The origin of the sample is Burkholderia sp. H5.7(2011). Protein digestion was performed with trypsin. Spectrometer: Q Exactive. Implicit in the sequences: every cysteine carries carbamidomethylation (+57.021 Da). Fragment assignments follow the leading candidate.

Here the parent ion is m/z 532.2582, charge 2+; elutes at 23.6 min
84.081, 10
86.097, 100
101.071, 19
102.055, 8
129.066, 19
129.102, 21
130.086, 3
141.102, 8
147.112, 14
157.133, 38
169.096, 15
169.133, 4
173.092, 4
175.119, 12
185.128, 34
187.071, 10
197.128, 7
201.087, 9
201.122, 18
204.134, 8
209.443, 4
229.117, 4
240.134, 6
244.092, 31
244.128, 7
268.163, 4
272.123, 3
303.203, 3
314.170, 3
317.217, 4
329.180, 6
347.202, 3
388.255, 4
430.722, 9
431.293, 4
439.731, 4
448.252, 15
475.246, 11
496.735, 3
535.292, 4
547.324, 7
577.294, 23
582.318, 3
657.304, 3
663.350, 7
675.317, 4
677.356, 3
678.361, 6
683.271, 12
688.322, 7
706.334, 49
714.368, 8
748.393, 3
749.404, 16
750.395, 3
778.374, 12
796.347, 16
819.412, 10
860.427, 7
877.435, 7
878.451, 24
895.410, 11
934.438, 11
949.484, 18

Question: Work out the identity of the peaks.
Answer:
mz,ion
84.08,immonium K-NH3
86.10,immonium L/I
101.07,immonium Q
102.06,a1+
129.10,y1-H2O+
130.09,y1-NH3+
147.11,y1+
187.07,b2+
272.12,internal GVD
317.22,y3+
388.26,y4+
535.29,y5+
663.35,y6+
778.37,y7+
860.43,y8-NH3+
877.44,y8+

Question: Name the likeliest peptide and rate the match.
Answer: EGVDQM(ox)AGLK (firm, 98%)
Further peaks fit a co-eluting peptide: GADIEETATR [z=2] - b2+ 129.07, y1+ 175.12, b3+ 244.09, y3+ 347.20, y4+ 448.25, y5+ 577.29, y6+ 706.33